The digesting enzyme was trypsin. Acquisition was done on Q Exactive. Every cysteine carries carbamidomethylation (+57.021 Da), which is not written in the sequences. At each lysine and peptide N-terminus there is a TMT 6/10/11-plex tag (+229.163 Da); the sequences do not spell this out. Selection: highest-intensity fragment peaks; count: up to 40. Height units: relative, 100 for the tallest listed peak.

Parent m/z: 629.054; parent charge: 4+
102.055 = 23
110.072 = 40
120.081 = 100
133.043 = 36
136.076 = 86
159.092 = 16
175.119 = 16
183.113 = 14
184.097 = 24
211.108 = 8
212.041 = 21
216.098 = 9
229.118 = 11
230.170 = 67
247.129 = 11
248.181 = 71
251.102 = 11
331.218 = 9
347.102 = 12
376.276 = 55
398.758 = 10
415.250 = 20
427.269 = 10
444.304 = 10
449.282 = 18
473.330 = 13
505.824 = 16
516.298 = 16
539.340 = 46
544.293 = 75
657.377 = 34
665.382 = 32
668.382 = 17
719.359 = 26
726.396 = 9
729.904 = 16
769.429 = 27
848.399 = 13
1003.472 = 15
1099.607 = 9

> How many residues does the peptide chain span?
A total of 17 residues.

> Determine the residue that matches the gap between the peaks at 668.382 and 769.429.
The gap comes to 101.047. The residue that fits is threonine (T), residue mass 101.048.

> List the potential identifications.
1. GQELCADYSENTFTEYK, near certain

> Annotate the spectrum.
102.055 = immonium E | 120.081 = immonium F | 133.043 = immonium C(cam) | 136.076 = immonium Y | 216.098 = NT internal | 230.170 = intact tag | 251.102 = YS internal | 347.102 = CAD internal | 376.276 = y1 | 415.250 = b2 | 516.298 = a3 | 539.340 = y2 | 544.293 = b3 | 657.377 = b4 | 668.382 = y3 | 769.429 = y4 | 1003.472 = b7

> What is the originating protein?
Vitamin D-binding protein (GC, Q3MHN5), residues 402 to 418 (other genes whose proteins hold it: 1).

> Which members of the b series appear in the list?
b2, b3, b4 and b7.

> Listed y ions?
y1, y2, y3 and y4.